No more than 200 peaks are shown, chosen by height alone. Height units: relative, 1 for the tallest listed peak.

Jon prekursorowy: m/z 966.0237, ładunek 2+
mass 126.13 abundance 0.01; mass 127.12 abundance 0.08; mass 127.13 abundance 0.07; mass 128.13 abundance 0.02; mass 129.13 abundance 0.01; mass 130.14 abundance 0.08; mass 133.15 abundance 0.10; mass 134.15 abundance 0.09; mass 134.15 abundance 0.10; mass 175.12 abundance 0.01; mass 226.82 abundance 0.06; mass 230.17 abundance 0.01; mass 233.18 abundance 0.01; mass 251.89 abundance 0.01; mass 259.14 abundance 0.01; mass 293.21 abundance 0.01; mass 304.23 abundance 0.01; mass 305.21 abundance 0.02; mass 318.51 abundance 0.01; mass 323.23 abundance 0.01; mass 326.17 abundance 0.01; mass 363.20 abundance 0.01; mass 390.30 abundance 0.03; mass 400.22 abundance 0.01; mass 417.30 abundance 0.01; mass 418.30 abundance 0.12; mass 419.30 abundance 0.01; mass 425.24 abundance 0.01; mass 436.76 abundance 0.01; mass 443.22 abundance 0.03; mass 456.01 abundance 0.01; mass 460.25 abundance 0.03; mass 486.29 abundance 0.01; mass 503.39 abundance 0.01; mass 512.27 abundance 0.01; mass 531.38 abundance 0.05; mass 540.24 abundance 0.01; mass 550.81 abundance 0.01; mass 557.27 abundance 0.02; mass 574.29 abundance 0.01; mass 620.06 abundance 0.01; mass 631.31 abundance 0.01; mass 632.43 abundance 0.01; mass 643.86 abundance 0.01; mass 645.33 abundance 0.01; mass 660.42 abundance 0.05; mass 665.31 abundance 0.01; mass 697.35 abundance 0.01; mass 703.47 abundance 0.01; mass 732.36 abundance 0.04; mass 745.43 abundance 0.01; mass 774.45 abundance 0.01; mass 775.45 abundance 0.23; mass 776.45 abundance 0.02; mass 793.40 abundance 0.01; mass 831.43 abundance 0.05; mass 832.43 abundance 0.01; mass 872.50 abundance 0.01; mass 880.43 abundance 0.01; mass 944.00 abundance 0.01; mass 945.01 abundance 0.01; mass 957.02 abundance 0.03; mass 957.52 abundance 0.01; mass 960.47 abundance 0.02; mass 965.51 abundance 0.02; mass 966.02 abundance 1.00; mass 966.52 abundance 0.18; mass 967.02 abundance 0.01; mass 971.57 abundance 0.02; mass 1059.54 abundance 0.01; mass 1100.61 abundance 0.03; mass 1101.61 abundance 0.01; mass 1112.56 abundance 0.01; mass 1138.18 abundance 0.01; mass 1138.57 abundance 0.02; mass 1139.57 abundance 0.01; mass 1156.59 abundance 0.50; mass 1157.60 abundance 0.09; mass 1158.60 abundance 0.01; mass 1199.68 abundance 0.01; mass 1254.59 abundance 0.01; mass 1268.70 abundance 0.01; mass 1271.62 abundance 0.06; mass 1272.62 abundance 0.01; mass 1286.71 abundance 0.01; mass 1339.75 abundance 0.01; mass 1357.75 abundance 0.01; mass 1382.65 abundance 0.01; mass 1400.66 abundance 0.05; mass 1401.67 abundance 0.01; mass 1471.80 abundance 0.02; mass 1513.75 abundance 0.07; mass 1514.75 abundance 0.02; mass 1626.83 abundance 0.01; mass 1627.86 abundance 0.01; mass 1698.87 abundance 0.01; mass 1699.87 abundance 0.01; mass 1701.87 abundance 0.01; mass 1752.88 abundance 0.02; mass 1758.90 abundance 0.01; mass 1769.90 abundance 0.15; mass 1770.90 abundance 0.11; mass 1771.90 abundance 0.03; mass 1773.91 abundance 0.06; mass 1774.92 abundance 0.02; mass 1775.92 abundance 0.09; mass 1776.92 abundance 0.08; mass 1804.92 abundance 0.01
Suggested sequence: [TMTpro]-LLEDPVEVSANPSTR (99%)
Modified residues: a TMTpro tag on the N-terminus | Calculated monoisotopic mass: 1930.0332 Da | Mass error: -0.2 ppm | Share of listed intensity explained: 81% | Backbone bonds with an ion: 13 of 14 | Observed mass: 1930.033 Da | Order not shown by the fragments: S13-T14
Explained peaks:
y1 +R 175.12
y3 +ST 363.20
y4 +P 460.25
y5 +N 574.29
y6 +A 645.33
y7 +S 732.36
y8 +V 831.43
y9 +E 960.47
y10 +V 1059.54
y11 +P 1156.59
y12 +D 1271.62
y13 +E 1400.66
y14 +L 1513.75
b1 +[TMTpro]-L 418.30
b2 +L 531.38
b3 +E 660.42
b4 +D 775.45
b5 +P 872.50
b6 +V 971.57
b7 +E 1100.61
b8 +V 1199.68
b9 +S 1286.71
b10 +A 1357.75
b11 +N 1471.80
y2-17 259.14
y4-17 443.22
y5-17 557.27
y11-18 1138.57
y12-17 1254.59
y13-18 1382.65
b9-18 1268.70
b10-18 1339.75
a1 390.30
a2 503.39
a3 632.43
precursor-18(2+) 957.02
precursor(2+) 966.02
PVE internal 326.17
PVEV internal 425.24
PVEVS internal 512.27
cleaved tag 305.21
reporter ion 126.13
reporter ion 127.12
reporter ion 127.13
reporter ion 128.13
reporter ion 129.13
reporter ion 130.14
reporter ion 133.15
reporter ion 134.15
reporter ion 134.15
b1+i 419.30
b4+i 776.45
y8+i 832.43
precursor-18(2+)+i 957.52
precursor(2+)+i 966.52
precursor(2+)+2i 967.02
b7+i 1101.61
y11-18+i 1139.57
y11+i 1157.60
y11+2i 1158.60
y12+i 1272.62
y13+i 1401.67
y14+i 1514.75

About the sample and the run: Digestion was done with trypsin. The data come from Orbitrap Fusion Lumos.